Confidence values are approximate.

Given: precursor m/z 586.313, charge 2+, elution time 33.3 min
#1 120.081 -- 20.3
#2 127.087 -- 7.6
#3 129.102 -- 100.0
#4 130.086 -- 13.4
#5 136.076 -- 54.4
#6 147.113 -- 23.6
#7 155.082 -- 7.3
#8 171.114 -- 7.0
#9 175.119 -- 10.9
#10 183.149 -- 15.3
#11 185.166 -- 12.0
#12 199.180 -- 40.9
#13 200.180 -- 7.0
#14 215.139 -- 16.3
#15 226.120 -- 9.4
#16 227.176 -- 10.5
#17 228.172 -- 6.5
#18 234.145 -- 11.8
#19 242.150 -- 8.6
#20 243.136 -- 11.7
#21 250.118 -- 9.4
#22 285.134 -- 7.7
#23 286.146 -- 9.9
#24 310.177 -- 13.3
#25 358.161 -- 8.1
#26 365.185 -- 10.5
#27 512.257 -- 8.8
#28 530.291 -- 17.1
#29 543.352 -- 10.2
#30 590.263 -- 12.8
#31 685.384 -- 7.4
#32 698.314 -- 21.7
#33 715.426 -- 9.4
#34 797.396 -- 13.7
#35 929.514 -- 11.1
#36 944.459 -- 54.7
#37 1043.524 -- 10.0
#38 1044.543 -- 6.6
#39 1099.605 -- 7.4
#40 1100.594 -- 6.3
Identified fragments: 129.10 -> y1-H2O | 944.46 -> y8 | 147.11 -> y1 | 698.31 -> y6 | 120.08 -> imm. F | 797.40 -> y7 | 130.09 -> y1-NH3 | 234.15 -> y2 | 365.19 -> y3 | 1043.52 -> y9 | 512.26 -> y4 | 228.17 -> b2
First choice: KVFVGEFMSK [0.99]
Modified residues: none | Calculated mass: 1170.6107 Da | Intensity explained: 45% | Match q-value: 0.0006 | Measured neutral mass: 1170.611 Da | Residues whose order the peaks leave open: G5-E6

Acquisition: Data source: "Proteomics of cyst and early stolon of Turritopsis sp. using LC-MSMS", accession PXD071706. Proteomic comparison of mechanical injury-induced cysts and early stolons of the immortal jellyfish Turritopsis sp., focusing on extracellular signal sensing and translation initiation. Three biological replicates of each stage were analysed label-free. Protease used: trypsin. The instrument was LTQ Orbitrap, and the fragmentation method was HCD.